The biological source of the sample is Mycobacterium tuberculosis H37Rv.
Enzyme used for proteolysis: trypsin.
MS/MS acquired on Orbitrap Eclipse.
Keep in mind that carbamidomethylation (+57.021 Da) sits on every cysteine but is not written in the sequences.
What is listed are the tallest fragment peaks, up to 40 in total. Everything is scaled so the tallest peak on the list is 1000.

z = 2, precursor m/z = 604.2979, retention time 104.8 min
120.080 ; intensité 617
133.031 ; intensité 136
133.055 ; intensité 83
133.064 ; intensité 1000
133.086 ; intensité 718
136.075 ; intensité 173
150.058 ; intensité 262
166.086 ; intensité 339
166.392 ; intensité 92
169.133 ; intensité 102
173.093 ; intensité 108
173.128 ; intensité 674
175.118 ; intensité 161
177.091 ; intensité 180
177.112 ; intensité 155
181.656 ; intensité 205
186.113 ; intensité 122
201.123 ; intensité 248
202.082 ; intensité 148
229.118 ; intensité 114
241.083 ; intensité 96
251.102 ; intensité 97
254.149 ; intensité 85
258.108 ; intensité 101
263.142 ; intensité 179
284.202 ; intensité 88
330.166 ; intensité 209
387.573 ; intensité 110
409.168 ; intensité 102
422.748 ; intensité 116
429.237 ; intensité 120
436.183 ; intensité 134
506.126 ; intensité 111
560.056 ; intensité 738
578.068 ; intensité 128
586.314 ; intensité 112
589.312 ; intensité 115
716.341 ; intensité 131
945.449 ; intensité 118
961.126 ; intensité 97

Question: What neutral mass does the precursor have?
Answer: It is 1206.581 Da, since (m/z − 1.00728) × 2 gives that value.

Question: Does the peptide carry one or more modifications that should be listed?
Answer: Negative.

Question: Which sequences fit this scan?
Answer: TVEVTADAASIM
Estimated probability: 99%

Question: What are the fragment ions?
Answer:
- y1, 150.058
- a2, 173.128
- b2, 201.123
- int. ADA, 258.108
- y2, 263.142
- b3, 330.166
- b4, 429.237
- b7, 716.341
- b10, 945.449